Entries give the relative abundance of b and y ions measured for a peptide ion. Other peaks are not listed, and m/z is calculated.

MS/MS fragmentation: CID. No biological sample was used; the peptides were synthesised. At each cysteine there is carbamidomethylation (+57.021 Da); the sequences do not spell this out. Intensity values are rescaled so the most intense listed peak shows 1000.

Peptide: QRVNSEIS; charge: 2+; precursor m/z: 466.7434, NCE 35
219.134   139 (y2)
249.643   2 (b4²⁺)
285.167   19 (b2)
293.159   3 (b5²⁺)
357.680   179 (b6²⁺)
384.235   19 (b3)
402.714   8 (y7²⁺)
414.222   1000 (b7²⁺)
435.209   40 (y4)
498.278   38 (b4)
549.251   9 (y5)
585.310   22 (b5)
648.320   18 (y6)
714.353   608 (b6)
804.421   2 (y7)
827.437   81 (b7)

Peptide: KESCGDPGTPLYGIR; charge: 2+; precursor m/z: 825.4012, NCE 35
258.145   10 (b2)
288.203   3 (y2)
345.177   21 (b3)
345.224   21 (y3)
410.240   1 (y7²⁺)
416.169   3 (b8²⁺)
466.693   1 (b9²⁺)
487.277   3 (y9²⁺)
505.208   8 (b4)
508.288   19 (y4)
515.219   2 (b10²⁺)
562.229   8 (b5)
573.301   3 (y11²⁺)
621.372   7 (y5)
677.256   655 (b6)
681.803   4 (b13²⁺)
718.425   144 (y6)
774.309   4 (b7)
819.472   10 (y7)
831.330   1 (b8)
876.494   16 (y8)
932.378   49 (b9)
973.547   1000 (y9)
1029.431   1 (b10)
1088.573   15 (y10)
1142.515   10 (b11)
1145.595   28 (y11)
1305.578   28 (b12)
1305.626   28 (y12)
1362.599   3 (b13)
1392.658   47 (y13)
1475.683   14 (b14)
1521.700   13 (y14)

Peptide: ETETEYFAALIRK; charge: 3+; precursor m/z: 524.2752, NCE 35
152.111   1 (y2²⁺)
208.653   4 (y3²⁺)
231.098   22 (b2)
265.195   4 (y4²⁺)
303.214   4 (y2)
336.232   17 (y6²⁺)
360.140   2 (b3)
409.766   59 (y7²⁺)
416.298   6 (y3)
461.188   125 (b4)
491.298   448 (y8²⁺)
529.382   5 (y4)
555.819   367 (y9²⁺)
590.230   5 (b5)
600.419   5 (y5)
606.343   1000 (y10²⁺)
670.864   182 (y11²⁺)
671.456   190 (y6)
721.388   39 (y12²⁺)
753.294   2 (b6)
818.525   6 (y7)
900.362   23 (b7)
971.399   1 (b8)